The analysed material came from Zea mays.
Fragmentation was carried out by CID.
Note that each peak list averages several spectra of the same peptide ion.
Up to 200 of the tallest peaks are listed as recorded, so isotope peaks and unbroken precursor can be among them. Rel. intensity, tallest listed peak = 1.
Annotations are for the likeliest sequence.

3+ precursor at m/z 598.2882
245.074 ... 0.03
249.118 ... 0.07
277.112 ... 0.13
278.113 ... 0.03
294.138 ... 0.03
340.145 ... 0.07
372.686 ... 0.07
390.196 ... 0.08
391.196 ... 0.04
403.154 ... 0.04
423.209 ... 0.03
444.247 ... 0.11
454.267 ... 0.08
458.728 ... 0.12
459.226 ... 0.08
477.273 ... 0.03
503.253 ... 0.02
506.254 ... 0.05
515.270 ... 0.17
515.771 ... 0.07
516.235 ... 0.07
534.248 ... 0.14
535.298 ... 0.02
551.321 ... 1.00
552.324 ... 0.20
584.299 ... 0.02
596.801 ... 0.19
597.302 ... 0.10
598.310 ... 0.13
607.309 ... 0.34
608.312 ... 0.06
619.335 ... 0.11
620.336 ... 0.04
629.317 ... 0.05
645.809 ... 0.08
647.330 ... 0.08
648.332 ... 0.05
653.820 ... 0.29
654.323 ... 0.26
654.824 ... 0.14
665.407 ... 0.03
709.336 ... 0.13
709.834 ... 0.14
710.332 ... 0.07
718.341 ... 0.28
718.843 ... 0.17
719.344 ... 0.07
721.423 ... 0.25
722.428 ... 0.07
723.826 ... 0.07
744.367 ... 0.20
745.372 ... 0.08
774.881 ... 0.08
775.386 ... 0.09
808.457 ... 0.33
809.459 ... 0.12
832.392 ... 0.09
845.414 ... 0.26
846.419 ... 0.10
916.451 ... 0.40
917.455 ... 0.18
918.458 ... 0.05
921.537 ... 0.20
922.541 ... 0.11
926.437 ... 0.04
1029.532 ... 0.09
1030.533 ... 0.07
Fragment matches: 916.45 y8 | 607.31 y5 | 653.82 y11++ | 718.34 y12++ | 845.41 y7 | 654.32 y11++ isotope | 744.37 y6 | 917.46 y8 isotope | 718.84 y12++ isotope | 515.27 y9++ | 654.82 y11++ 2nd isotope | 709.83 y12-NH3++ | 709.34 y12-H2O++ | 458.73 y8++ | 444.25 y4 | 846.42 y7 isotope | 1029.53 y9 | 775.39 y13++ isotope | 832.39 y14++ | 745.37 y6 isotope | 774.88 y13++ | 459.23 y8++ isotope | 719.34 y12++ 2nd isotope | 1030.53 y9 isotope | 515.77 y9++ isotope | 372.69 y6++ | 710.33 y12-NH3++ isotope | 340.15 b3-H2O | 608.31 y5 isotope | 918.46 y8 2nd isotope | 391.20 int NYI | 423.21 y7++ | 245.07 b2 | 278.11 int NY
Candidate: EDLENYIATHYTAPR (very strong, 99%)
Calculated mass: 1791.8428 Da
Explained intensity: 52%